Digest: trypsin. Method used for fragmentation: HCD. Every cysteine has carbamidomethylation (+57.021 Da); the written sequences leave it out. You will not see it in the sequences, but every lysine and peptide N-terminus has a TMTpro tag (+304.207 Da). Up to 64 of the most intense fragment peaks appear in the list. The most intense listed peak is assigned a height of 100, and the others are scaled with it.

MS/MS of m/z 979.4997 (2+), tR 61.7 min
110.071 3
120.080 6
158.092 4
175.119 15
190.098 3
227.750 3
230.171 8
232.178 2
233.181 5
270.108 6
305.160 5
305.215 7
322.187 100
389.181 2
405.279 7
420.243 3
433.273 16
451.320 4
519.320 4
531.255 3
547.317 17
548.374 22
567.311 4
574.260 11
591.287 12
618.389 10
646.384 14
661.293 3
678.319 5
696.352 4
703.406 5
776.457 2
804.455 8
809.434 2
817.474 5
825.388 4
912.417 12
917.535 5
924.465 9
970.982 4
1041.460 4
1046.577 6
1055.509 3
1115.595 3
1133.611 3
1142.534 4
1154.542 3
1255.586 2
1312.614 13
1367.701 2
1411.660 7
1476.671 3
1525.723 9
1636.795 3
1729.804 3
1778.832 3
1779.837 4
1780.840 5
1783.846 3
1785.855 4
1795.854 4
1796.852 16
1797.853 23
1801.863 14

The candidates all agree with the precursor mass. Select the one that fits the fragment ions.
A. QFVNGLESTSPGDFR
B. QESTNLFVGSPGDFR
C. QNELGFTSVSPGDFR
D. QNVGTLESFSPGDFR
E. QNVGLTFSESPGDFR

Answer: D

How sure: high
Ion assignments: {"y1": 175.119, "y2": 322.187, "y5": 591.287, "y6": 678.319, "y7": 825.388, "y8": 912.417, "y9": 1041.460, "y10": 1154.542, "y11": 1255.586, "y12": 1312.614, "y14": 1525.723, "b1": 433.273, "b2": 547.317, "b3": 646.384, "b4": 703.406, "b5": 804.455, "b6": 917.535, "b7": 1046.577, "b8": 1133.611, "b10": 1367.701, "b13": 1636.795, "y1-NH3": 158.092, "y2-NH3": 305.160, "y5-NH3": 574.260, "y6-NH3": 661.293, "b8-H2O": 1115.595, "a1": 405.279, "a2": 519.320, "a3": 618.389, "a5": 776.457, "p-NH3++": 970.982, "internal PGD": 270.108, "internal FSPG": 389.181, "imm F": 120.080, "cleaved tag": 305.215}